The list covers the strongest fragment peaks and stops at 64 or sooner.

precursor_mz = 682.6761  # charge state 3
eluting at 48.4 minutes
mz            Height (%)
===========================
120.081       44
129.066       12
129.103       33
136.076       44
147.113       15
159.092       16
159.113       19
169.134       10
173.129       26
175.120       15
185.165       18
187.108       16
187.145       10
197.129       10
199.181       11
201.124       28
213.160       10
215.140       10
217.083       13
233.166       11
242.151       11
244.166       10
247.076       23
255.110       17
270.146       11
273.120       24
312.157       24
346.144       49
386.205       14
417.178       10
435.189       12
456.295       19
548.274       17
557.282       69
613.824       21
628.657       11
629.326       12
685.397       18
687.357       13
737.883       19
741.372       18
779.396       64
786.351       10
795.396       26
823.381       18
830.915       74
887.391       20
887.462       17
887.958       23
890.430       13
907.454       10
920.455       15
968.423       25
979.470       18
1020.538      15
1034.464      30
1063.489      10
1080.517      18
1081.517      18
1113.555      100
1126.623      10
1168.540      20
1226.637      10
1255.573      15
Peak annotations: 175.12 (y1 +R), 456.30 (y4 +APL), 1113.56 (y10), 557.28 (y10^2), 1226.64 (y11 +L), 613.82 (y11^2), 687.36 (y12^2 +F), 737.88 (y13^2 +T), 795.40 (y14^2 +D), 830.92 (y15^2 +A), 887.46 (y16^2 +I), 273.12 (b3 +GSQ), 386.21 (b4 +I), 548.27 (y10-18^2), 255.11 (b3-18), 435.19 (int. ADTF), 120.08 (F immonium), 887.96 (y16^2 13C)
Putative peptide: GSQIADTFLPSDDKDAPLR (confidence 99%)
Chemical formula: C88H140N24O32 | Calculated monoisotopic mass: 2045.0065 Da | Precursor error: -0.0 ppm | Cleavages seen: 9 of 18 | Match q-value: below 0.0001 | Observed mass: 2045.006 Da | Stretches of unproven order: G1-Q3, P10-D15, A16-L18

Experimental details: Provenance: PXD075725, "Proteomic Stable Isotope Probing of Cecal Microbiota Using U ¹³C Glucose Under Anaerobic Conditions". Proteins extracted from anaerobic cultures, FASP trypsin digestion (30 kDa filters), desalted; 1 µg peptides on XSelect CSH C18 nanoLC, 90 min gradient, Orbitrap Fusion DDA, HCD MS2 at 30,000 resolution, 5 m/z isolation window. Sample details: organism: mouse cecal microbiota; treatment: 100% U-13C glucose labelling; medium: deoxygenated M9 medium with 0.3 g/L sodium thioglycolate; setting: anaerobic incubation. The proteins underwent trypsin digestion. Acquisition details: instrument Orbitrap Fusion Lumos, fragmentation HCD.